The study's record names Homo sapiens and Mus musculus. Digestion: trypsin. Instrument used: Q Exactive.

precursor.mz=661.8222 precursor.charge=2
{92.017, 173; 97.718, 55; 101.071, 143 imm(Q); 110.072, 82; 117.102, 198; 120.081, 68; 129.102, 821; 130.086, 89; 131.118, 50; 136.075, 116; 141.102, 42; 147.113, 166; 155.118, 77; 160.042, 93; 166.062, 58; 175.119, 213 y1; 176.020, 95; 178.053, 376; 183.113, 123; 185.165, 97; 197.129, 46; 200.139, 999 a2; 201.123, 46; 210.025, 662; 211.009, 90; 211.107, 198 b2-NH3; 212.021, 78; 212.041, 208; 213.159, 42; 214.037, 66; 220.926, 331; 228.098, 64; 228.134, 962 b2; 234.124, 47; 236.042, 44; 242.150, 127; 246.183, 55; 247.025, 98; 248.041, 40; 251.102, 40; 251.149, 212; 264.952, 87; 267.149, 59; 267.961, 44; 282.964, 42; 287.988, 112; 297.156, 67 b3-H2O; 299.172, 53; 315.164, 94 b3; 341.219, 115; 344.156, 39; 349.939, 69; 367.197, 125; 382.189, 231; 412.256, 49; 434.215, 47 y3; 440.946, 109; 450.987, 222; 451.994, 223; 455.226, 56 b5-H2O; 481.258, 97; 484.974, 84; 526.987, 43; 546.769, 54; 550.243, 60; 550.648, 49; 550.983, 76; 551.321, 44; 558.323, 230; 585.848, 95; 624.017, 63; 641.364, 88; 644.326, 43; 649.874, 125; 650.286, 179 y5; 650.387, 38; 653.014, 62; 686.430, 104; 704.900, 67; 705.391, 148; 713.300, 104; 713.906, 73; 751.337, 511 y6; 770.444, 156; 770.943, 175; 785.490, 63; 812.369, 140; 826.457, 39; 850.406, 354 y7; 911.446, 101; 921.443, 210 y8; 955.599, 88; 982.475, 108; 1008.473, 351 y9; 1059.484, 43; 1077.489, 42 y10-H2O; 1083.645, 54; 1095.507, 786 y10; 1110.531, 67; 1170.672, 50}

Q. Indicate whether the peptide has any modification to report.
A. Nope.

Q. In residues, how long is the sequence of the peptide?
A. The peptide has 12 residues.

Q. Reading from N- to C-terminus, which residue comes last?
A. The residue is arginine (R).

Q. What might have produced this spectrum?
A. NLSSAVTSEQMR 99%